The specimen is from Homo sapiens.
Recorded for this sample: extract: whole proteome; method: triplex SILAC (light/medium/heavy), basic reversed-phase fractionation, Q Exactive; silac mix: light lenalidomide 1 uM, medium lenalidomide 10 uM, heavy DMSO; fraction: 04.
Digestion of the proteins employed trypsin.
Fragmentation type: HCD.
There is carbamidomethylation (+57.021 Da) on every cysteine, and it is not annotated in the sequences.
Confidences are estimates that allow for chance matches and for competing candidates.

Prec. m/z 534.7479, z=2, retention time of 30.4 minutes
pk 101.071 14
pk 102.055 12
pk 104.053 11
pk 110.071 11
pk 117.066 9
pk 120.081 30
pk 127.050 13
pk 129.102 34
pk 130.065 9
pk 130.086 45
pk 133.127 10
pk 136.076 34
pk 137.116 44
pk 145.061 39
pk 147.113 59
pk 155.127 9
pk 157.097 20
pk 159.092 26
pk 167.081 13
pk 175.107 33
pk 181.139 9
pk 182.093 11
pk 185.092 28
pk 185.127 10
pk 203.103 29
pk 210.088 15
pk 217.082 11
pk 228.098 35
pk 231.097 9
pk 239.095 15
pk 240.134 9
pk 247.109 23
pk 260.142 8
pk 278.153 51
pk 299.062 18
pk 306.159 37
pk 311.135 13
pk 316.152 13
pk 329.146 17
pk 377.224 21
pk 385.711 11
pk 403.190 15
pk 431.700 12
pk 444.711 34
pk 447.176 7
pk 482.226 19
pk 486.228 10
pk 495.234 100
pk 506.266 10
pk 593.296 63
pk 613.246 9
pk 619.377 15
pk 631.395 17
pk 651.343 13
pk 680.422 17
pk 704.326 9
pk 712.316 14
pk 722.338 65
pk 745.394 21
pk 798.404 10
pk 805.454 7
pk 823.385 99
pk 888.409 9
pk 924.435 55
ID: [Carbamyl]-TTTESEVMK, 99%
Mods: carbamylation on the N-terminus
Calculated monoisotopic mass: 1067.4805 Da
Explained intensity: 52%
Backbone bonds with an ion: 8 of 8
Protein: C-1-tetrahydrofolate synthase, cytoplasmic (MTHFD1, P11586)
Residues: 75-83
Taxon: Homo sapiens
Residues the ladder does not order: none
Marked peaks:
imm E	102.055
imm M	104.053
a1+	117.066
y1-H2O+	129.102
y1-NH3+	130.086
b1+	145.061
y1+	147.113
internal-TT-CO	175.107
internal-TT-H2O	185.092
internal-TT	203.103
internal-ES	217.082
b2-H2O+	228.098
internal-TE	231.097
y2-H2O+	260.142
y2+	278.153
internal-SEV	316.152
b3-H2O+	329.146
y3+	377.224
y7-H2O++	403.190
y4+	506.266
y5+	593.296
y6-H2O+	704.326
y6+	722.338
y7+	823.385
y8+	924.435